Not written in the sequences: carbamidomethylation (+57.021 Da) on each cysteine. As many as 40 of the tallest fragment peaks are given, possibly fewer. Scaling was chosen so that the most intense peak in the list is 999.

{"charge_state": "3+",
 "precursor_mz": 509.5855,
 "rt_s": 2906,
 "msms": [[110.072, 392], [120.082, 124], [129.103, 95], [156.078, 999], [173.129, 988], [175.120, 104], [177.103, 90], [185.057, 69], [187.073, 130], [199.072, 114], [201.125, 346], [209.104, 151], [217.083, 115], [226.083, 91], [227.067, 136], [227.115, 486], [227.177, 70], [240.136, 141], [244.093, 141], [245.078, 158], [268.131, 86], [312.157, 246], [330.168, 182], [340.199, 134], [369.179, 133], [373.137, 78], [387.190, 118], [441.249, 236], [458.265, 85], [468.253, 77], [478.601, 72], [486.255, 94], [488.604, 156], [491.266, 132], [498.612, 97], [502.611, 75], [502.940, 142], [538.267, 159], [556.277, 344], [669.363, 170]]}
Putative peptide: SLEGVQDELDTLAH
P(correct): 99%
Formula: C64H103N17O26 | Error: +5.7 ppm | Share of listed intensity explained: 80% | Cleavages seen: 10 of 13 | Source protein: Tyrosine 3-monooxygenase (TH, P07101) | Taxon: Homo sapiens | Neutral mass: 1525.735 Da | Order taken from the database: S1-L2, Q6-E8
Ion assignments: 156.08 is y_1+, 227.12 is y_2+, 340.20 is y_3+, 441.25 is y_4+, 556.28 is y_5+, 669.36 is y_6+, 201.13 is b_2+, 330.17 is b_3+, 387.19 is b_4+, 486.26 is b_5+, 209.10 is y_2-H2O+, 538.27 is y_5-H2O+, 312.16 is b_3-H2O+, 369.18 is b_4-H2O+, 468.25 is b_5-H2O+, 173.13 is a_2+, 458.27 is a_5+, 187.07 is internal EG, 199.07 is internal DT-H2O, 217.08 is internal DT, 227.07 is internal DE-H2O, 244.09 is internal QD, 245.08 is internal DE, 373.14 is internal QDE, 110.07 is Imm-H

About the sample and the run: Sample: Homo sapiens. Tandem mass spectra were obtained by HCD.